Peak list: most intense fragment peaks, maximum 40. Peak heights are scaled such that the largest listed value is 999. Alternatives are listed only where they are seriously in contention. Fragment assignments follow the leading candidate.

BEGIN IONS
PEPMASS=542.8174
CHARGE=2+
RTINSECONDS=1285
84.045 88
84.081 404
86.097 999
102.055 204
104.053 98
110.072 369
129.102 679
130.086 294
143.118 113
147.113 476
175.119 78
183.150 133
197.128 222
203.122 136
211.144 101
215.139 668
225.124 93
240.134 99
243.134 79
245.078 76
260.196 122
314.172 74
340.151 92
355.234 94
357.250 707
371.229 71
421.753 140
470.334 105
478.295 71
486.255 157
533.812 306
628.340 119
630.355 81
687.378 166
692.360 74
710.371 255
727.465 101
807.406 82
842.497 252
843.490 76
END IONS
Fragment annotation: 84.045 = immonium E-H2O | 84.081 = immonium K-NH3 | 86.097 = immonium L/I | 102.055 = a1 | 129.102 = y1-H2O | 130.086 = y1-NH3 | 147.113 = y1 | 183.150 = internal IP-CO | 211.144 = internal IP | 215.139 = a2 | 225.124 = b2-H2O | 243.134 = b2 | 245.078 = internal DE | 260.196 = y2 | 340.151 = b3-H2O | 355.234 = y6-H2O^2 | 357.250 = y3 | 371.229 = internal EKI | 421.753 = y7^2 | 470.334 = y4 | 478.295 = y8^2 | 486.255 = internal LDEK | 533.812 = precursor-H2O^2 | 710.371 = b6-H2O | 727.465 = y6 | 842.497 = y7
Peptide: ELDEKIPLK
Confidence in the match: high
Molecular formula: C49H85N11O16
Precursor error: +2.5 ppm
Share of listed intensity explained: 79%
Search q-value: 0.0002
Residues whose order the peaks leave open: E4-K5

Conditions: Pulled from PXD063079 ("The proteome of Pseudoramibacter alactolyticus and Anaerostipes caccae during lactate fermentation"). Species in the dataset: Anaerostipes caccae and Pseudoramibacter alactolyticus. Recorded for this sample: material: cells; time: mid-exponential phase. Digested with trypsin. Which instrument and fragmentation? Q Exactive and HCD.